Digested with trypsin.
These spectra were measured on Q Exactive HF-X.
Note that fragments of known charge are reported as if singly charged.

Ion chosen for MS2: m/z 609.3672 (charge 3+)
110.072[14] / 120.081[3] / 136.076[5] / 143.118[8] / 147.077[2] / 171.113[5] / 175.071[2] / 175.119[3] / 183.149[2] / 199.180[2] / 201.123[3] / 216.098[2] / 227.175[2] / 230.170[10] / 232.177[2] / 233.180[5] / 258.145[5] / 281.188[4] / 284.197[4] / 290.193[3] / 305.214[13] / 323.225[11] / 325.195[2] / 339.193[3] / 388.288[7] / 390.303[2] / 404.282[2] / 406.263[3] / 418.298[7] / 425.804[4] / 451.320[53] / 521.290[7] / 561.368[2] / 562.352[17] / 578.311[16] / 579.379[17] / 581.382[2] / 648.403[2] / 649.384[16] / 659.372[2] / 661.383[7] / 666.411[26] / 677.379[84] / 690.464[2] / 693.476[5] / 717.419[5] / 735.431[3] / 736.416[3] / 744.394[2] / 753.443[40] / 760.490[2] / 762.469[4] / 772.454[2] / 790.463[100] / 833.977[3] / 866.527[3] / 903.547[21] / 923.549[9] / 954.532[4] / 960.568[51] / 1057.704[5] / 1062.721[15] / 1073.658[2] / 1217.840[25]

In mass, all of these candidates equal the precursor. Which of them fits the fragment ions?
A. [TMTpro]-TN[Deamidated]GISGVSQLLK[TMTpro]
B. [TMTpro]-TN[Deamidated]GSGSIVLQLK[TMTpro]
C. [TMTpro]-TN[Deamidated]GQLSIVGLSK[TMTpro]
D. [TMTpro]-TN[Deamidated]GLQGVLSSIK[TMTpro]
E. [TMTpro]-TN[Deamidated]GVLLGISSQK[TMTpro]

Option E. Matching b and y ions: 4 for A, 5 for B, 4 for C, 4 for D and 15 for E.

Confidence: 99%
Labelled peaks:
143.118: LG-CO internal
147.077: SS-CO internal
171.113: LG internal
175.071: SS internal
199.180: LL-CO internal
201.123: IS internal
216.098: SQ internal
227.175: LL internal
258.145: GIS internal
284.197: LLG internal
290.193: y(2)++
305.214: whole tag
325.195: y(3)-NH3++
406.263: b(1)
451.320: y(1)
521.290: b(2)
561.368: y(2)-H2O
562.352: y(2)-NH3
578.311: b(3)
579.379: y(2)
648.403: y(3)-H2O
649.384: y(3)-NH3
659.372: b(4)-H2O
666.411: y(3)
677.379: b(4)
735.431: y(4)-H2O
736.416: y(4)-NH3
753.443: y(4)
762.469: a(5)
772.454: b(5)-H2O
790.463: b(5)
866.527: y(5)
903.547: b(6)
923.549: y(6)
960.568: b(7)
1073.658: b(8)